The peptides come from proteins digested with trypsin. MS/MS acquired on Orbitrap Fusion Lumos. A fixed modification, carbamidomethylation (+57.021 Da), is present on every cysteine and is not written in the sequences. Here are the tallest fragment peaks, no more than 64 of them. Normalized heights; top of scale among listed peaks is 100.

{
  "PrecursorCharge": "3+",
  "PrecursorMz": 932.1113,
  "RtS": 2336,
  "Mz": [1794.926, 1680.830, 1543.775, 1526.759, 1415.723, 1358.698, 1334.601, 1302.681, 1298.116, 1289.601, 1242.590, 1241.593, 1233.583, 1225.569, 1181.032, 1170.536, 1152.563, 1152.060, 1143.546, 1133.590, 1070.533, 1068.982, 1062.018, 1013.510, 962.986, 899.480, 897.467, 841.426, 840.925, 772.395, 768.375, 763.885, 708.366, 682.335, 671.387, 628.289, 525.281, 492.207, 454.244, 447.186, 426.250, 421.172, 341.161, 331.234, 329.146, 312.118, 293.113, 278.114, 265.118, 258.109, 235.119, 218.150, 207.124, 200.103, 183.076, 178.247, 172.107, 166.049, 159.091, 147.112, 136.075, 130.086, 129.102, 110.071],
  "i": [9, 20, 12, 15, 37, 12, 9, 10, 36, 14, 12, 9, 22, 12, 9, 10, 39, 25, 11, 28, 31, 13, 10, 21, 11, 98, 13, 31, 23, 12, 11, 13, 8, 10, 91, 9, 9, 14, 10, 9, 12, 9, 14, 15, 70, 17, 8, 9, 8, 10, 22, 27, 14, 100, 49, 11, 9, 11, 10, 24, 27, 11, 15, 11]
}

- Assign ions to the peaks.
  110.071 = immonium H, 129.102 = y1-H2O, 130.086 = y1-NH3, 136.075 = immonium Y, 147.112 = y1, 159.091 = immonium W, 172.107 = a2, 183.076 = b2-NH3, 200.103 = b2, 207.124 = internal PH-CO, 218.150 = y2, 235.119 = internal PH, 258.109 = internal QE, 265.118 = internal EY-CO, 278.114 = internal YN, 293.113 = internal EY, 312.118 = b3-NH3, 329.146 = b3, 331.234 = y3, 341.161 = internal PGW, 421.172 = internal QEY, 454.244 = internal PGWL, 492.207 = b4, 525.281 = internal PGWLA, 671.387 = y6, 682.335 = internal PMPGWL, 708.366 = y14^2+, 763.885 = y15-NH3^2+, 772.395 = y15^2+, 840.925 = y16^2+, 841.426 = y16^2+ iso1, 897.467 = y17^2+, 899.480 = y8, 962.986 = y18^2+, 1013.510 = y19^2+, 1062.018 = y20-NH3^2+, 1070.533 = y20^2+, 1133.590 = y10, 1143.546 = y21-NH3^2+, 1152.060 = y21^2+, 1152.563 = y21^2+ iso1, 1289.601 = y23-NH3^2+, 1298.116 = y23^2+, 1358.698 = y13, 1415.723 = y14, 1526.759 = y15-NH3, 1543.775 = y15, 1680.830 = y16

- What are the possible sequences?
  #1 AQEYYNTMLHQGGPAPHPMPGWLAK - 99%

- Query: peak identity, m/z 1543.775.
  The signal at m/z 1543.775 is annotated y15: the last 15 residues (QGGPAPHPMPGWLAK), charge 1+.

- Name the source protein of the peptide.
  4-alpha-glucanotransferase (D2S45_06520, A0A425VNY0), residues 795 to 819 (not unique: other genes encoding it, 11).

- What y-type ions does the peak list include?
  y1, y2, y3, y6, y8, y10, y13, y14, y15, y16, y17, y18, y19, y20, y21 and y23.

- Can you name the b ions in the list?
  b2, b3 and b4.